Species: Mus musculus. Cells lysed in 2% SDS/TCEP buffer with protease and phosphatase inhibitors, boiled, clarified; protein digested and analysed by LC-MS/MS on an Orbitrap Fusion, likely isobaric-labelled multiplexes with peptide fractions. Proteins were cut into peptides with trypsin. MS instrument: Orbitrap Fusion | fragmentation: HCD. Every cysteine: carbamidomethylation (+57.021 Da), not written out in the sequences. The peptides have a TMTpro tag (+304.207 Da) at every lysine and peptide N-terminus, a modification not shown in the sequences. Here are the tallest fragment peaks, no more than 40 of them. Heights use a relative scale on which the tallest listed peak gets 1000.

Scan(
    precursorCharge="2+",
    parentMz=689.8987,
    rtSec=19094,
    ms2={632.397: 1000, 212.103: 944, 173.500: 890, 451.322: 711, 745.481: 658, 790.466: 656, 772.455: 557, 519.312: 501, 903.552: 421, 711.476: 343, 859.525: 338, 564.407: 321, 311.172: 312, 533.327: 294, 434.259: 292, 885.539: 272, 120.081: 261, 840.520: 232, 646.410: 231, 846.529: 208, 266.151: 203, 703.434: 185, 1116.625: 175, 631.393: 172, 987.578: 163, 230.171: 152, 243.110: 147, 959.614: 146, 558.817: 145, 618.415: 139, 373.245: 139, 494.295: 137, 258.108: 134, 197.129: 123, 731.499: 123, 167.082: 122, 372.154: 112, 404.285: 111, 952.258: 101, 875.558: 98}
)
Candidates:
1) EVLGSLPNVF (99%)
Theoretical neutral mass: 1377.7829 Da; Mass error: -0.0 ppm; Backbone bonds with an ion: 6 of 9; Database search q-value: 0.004; Termini: one end was not made by the enzyme; Residues whose order the peaks leave open: P7-F10
Annotated peaks: {"120.081": "Imm-F", "311.172": "internal PNV", "434.259": "b1", "533.327": "b2", "618.415": "a3", "646.410": "b3", "703.434": "b4", "772.455": "b5-H2O", "790.466": "b5", "875.558": "a6", "885.539": "b6-H2O", "903.552": "b6"}